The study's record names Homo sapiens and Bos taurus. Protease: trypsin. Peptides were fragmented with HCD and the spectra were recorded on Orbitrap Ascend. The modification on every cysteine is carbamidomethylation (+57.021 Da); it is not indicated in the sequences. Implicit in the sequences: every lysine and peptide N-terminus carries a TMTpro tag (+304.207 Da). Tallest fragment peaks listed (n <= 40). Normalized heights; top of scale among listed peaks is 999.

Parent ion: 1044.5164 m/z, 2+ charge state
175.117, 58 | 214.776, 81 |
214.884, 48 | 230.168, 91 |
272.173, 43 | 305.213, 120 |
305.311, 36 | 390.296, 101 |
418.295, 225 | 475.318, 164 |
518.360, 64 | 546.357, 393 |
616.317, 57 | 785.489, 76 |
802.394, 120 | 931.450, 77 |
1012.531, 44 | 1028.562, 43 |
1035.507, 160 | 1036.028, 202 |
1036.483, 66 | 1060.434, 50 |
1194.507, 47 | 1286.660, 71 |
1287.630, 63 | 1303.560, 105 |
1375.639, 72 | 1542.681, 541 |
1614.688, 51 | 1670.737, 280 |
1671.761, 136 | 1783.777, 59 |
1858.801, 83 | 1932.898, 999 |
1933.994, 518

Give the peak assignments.
y_1 +R 175.117
y_5 616.317
y_6 +W 802.394
y_7 +E 931.450
y_11 1303.560
y_14 +PAA 1542.681
y_16 +GA 1670.737
b_1 +L 418.295
b_2 +G 475.318
b_3 +A 546.357
b_6 +PAA 785.489
b_9 +GGE 1028.562
b_11 +EE 1286.660
a_1 390.296
a_3 518.360
p-18^2 1035.507
p-17^2 1036.028
cleaved tag 305.213

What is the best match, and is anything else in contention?
LGAPAAGGEEEWGQQQR
Assignment confidence: firm

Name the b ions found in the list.
b1, b2, b3, b6, b9 and b11.